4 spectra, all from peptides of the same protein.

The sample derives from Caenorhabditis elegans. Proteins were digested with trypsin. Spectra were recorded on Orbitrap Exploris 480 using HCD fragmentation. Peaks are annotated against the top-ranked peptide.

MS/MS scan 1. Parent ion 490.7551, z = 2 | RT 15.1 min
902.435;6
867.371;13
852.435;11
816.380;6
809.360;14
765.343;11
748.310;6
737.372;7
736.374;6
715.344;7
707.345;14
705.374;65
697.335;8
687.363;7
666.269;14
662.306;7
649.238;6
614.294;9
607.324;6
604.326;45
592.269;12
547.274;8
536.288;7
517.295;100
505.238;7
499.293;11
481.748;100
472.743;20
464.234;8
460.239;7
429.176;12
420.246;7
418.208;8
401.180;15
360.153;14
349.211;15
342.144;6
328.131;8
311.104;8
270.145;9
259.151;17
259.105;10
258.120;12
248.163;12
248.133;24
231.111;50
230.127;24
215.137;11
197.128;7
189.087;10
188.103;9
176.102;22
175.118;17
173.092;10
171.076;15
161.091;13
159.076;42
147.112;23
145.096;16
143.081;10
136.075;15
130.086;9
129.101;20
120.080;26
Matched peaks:
* 120.080 = imm. F
* 129.101 = y1-18
* 130.086 = y1-17
* 145.096 = AT-28 internal
* 147.112 = y1
* 161.091 = TS-28 internal
* 171.076 = TS-18 internal
* 173.092 = AT internal
* 189.087 = TS internal
* 248.163 = y2
* 258.120 = b2-18
* 259.105 = b2-17
* 259.151 = y5^2+
* 270.145 = PAT internal
* 360.153 = b3-17
* 418.208 = y8-17^2+
* 420.246 = y4
* 481.748 = prec-18^2+
* 517.295 = y5
* 604.326 = y6
* 614.294 = b6-18
* 687.363 = y7-18
* 705.374 = y7
* 816.380 = b8-18
* 852.435 = y8
Sequence: QFTSPATTK, firm

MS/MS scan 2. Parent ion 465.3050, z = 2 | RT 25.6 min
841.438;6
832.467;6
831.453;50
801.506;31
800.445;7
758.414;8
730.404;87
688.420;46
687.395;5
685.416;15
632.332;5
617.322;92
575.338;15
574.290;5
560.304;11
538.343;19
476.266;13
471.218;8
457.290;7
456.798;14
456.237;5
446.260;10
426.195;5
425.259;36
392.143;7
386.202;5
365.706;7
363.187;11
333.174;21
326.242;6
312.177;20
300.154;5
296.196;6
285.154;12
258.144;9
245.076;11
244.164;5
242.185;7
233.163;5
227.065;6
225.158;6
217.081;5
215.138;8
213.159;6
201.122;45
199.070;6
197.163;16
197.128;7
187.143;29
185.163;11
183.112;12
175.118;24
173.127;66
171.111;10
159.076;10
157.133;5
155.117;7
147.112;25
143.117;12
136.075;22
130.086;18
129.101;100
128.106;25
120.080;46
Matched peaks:
* 129.101 = y1-18
* 130.086 = y1-17
* 147.112 = y1
* 225.158 = b2-17
* 242.185 = b2
* 258.144 = y2-18
* 363.187 = y3
* 476.266 = y4
* 575.338 = y5
* 688.420 = y6
* 801.506 = y7
Sequence: KLLVLSEK, firm

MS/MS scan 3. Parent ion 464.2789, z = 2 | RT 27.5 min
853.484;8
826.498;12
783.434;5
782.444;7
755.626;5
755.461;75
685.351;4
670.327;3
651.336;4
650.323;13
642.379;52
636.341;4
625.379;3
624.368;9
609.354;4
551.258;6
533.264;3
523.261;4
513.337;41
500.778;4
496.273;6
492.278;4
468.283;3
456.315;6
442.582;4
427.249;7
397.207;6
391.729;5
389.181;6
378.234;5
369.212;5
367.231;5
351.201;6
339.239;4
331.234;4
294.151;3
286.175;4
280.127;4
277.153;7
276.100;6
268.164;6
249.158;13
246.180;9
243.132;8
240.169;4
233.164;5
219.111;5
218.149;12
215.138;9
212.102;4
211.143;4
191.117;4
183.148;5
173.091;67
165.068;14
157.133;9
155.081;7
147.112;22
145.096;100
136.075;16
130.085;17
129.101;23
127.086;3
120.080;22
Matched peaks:
* 129.101 = y1-18
* 130.085 = y1-17
* 145.096 = a2
* 147.112 = y1
* 155.081 = b2-18
* 173.091 = b2
* 183.148 = PI-28 internal
* 211.143 = PI internal
* 215.138 = LE-28 internal
* 243.132 = LE internal
* 246.180 = y2
* 268.164 = b3-18
* 286.175 = b3
* 367.231 = GPIV internal
* 378.234 = y7^2+
* 397.207 = b4-18
* 456.315 = y4
* 513.337 = y5
* 624.368 = y6-18
* 642.379 = y6
* 755.461 = y7
* 826.498 = y8
Sequence: TALEGPIVK, firm

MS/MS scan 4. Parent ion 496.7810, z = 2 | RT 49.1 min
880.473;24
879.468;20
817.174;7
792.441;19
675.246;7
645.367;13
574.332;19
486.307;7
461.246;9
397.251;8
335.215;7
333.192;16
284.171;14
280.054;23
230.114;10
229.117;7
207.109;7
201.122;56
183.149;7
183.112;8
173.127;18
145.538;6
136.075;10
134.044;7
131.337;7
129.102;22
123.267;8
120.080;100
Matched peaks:
* 120.080 = imm. F
* 129.102 = y1-18
* 173.127 = a2
* 183.112 = b2-18
* 201.122 = b2
* 333.192 = y2
* 461.246 = y3
* 574.332 = y4
* 645.367 = y5
* 792.441 = y6
* 879.468 = y7
Sequence: ISFAIQWK, firm

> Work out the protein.
NUP160 middle TPR domain-containing protein (npp-6, Q8T8M4).